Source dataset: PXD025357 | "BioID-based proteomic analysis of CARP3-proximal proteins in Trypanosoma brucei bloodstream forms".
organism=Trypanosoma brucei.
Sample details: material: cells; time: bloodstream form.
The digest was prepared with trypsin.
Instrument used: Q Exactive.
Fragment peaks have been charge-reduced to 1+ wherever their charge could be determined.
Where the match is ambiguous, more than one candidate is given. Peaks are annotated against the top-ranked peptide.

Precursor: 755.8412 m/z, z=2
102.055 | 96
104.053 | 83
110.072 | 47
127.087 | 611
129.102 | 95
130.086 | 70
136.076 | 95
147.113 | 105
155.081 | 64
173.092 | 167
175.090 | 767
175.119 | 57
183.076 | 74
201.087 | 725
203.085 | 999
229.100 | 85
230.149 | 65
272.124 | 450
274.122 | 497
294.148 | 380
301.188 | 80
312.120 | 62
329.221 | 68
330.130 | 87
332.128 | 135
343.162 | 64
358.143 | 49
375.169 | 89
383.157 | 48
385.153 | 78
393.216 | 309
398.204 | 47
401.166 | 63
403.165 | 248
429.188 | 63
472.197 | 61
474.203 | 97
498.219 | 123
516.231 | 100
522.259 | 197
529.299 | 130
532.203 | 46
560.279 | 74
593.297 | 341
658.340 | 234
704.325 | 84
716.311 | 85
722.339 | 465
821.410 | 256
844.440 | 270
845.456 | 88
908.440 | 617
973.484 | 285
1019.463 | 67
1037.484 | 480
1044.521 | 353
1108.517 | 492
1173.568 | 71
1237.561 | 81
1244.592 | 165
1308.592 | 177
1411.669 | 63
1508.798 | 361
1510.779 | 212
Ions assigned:
* 147.113 = y1
* 294.148 = y2
* 393.216 = y3
* 522.259 = y4
* 593.297 = y5
* 722.339 = y6
* 821.410 = y7
* 908.440 = y8
* 1037.484 = y9
* 1108.517 = y10
* 1237.561 = y11
* 1308.592 = y12
* 203.085 = b2
* 274.122 = b3
* 403.165 = b4
* 474.203 = b5
* 129.102 = y1-18
* 130.086 = y1-17
* 230.149 = y2-64
* 329.221 = y3-64
* 529.299 = y5-64
* 658.340 = y6-64
* 704.325 = y6-18
* 844.440 = y8-64
* 973.484 = y9-64
* 1019.463 = y9-18
* 1044.521 = y10-64
* 1173.568 = y11-64
* 385.153 = b4-18
* 175.090 = a2
* 375.169 = a4
* 173.092 = int(AE-28)
* 183.076 = int(AE-18)
* 201.087 = int(AE)
* 272.124 = int(AEA)
* 312.120 = int(EAE-18)
* 330.130 = int(EAE)
* 332.128 = int(MAE)
* 401.166 = int(AEAE)
* 102.055 = Imm-E
* 104.053 = Imm-M
Suggested sequence: AMAEAESVEAEVM(ox)K
Reliability: confident, 99%
Modified residues: oxidation on M13; Formula: C61H103N15O25S2; Precursor mass error: -0.8 ppm; Explained intensity: 79%; Cleavages seen: 12 of 13; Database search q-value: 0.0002; From protein: Metacaspase (Tb11.02.0730, Q386I9); Protein's organism: Trypanosoma brucei; Neutral mass: 1509.668 Da; Order not shown by the fragments: A1-M2